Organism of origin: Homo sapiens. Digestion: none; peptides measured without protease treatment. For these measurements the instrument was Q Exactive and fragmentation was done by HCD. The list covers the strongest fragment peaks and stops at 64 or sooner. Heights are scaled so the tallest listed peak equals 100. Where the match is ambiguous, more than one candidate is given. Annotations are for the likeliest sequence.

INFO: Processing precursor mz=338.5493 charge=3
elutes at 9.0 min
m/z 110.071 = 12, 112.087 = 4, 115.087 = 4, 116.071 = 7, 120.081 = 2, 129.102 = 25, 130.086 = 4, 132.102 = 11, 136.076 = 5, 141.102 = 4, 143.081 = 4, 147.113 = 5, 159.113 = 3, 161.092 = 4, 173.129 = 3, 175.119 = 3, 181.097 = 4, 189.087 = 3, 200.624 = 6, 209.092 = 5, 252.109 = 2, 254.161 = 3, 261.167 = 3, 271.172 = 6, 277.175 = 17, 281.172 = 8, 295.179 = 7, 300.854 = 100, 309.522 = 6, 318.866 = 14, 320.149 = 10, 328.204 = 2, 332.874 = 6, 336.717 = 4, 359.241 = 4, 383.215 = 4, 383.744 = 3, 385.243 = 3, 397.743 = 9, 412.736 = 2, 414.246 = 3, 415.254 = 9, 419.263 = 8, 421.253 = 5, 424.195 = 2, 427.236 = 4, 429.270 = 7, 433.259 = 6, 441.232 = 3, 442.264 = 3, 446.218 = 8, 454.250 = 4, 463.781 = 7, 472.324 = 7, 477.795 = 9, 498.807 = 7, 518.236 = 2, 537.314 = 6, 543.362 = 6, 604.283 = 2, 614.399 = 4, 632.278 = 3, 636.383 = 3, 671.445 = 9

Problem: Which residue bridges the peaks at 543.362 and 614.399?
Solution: Subtraction gives 71.037, which matches the residue mass of alanine (A) (71.037).

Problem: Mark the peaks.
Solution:
132.102 → y1
397.743 → b7-NH3++
429.270 → y8++
472.324 → y4
433.259 → b8-NH3++
332.874 → prec-NH3+++
200.624 → b3++
543.362 → y5
359.241 → y3
112.087 → imm. R-NH3
383.215 → b3-NH3
614.399 → y6
454.250 → b4-NH3
328.204 → b6++

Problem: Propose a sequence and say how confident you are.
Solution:
  RSRAALRAL 99%